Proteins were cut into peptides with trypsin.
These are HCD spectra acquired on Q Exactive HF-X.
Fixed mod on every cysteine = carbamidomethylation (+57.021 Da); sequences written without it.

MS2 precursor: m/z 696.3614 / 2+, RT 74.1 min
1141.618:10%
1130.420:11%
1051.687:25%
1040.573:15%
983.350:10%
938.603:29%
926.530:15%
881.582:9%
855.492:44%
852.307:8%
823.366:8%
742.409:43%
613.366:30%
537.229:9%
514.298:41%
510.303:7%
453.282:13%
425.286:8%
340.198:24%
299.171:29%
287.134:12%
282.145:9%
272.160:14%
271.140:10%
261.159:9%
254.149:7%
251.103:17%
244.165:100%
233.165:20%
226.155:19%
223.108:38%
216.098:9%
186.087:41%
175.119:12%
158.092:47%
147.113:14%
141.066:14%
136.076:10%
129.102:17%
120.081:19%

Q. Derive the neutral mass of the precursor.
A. 1390.708 Da, from (m/z − 1.00728) × 2.

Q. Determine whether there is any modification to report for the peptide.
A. Negative.

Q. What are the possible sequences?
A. SYTNALEVPLER
Posterior probability: 99%
Also possible: none

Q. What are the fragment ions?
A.
136.076  imm(Y)
158.092  y1-NH3
175.119  y1
186.087  int NA
216.098  int TN
223.108  a2
251.103  b2
287.134  y2-NH3
299.171  int NAL
514.298  y4
537.229  b5
613.366  y5
742.409  y6
855.492  y7
926.530  y8
1040.573  y9
1141.618  y10

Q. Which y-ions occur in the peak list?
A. y1, y4, y5, y6, y7, y8, y9 and y10.